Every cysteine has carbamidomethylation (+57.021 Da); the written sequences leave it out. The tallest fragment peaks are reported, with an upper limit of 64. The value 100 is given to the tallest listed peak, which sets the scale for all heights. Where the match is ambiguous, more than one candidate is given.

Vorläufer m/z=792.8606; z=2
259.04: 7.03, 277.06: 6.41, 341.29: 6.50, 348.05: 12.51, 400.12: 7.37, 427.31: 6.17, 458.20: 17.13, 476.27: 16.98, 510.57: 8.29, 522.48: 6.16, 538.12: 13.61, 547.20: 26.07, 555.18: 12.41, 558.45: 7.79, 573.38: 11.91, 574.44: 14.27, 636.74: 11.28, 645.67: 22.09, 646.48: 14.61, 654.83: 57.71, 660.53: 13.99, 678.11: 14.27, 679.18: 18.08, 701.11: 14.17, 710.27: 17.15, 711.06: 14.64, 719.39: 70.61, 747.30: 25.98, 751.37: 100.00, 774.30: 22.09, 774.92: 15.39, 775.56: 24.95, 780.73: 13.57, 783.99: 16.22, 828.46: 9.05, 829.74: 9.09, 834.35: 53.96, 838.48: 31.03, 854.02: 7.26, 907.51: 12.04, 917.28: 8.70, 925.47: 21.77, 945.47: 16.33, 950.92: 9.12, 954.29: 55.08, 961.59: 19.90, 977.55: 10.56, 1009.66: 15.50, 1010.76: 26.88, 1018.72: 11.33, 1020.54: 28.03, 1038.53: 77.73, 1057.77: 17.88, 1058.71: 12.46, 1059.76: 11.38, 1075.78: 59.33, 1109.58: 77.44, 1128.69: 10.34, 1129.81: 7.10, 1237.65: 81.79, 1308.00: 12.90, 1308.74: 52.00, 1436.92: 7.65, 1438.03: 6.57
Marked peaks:
277.06 → y2 +EE
348.05 → y3 +A
476.27 → y4 +Q
547.20 → y5 +A
747.30 → y7 +SL
834.35 → y8 +S
751.37 → b7
838.48 → b8 +S
925.47 → b9 +S
1038.53 → b10 +L
1109.58 → b11 +A
1237.65 → b12 +Q
1308.74 → b13 +A
654.83 → b13^2+
719.39 → b14^2+ +E
259.04 → y2-H2O
458.20 → y4-H2O
907.51 → b9-H2O
1020.54 → b10-H2O
783.99 → precursor-H2O^2+
Proposed peptide: DHGDINVSSLAQAEE
Conf.: near certain
Mods: none | Molecular formula: C64H101N19O28 | Calculated monoisotopic mass: 1583.7063 Da | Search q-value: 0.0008 | Organism: Staphylococcus aureus | Residues the ladder does not order: D1-V7

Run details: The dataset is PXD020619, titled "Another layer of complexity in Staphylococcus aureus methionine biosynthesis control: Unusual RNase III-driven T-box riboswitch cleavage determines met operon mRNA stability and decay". The biological source of the sample is Staphylococcus aureus subsp. aureus str. Newman. Sample conditions: strain: Newman; material: cells; medium: chemically defined medium without methionine; treatment: methionine addition after methionine deprivation; dose: 10 mM methionine. The sample was digested using trypsin. Fragment masses are of low resolution, good to about 0.5 m/z.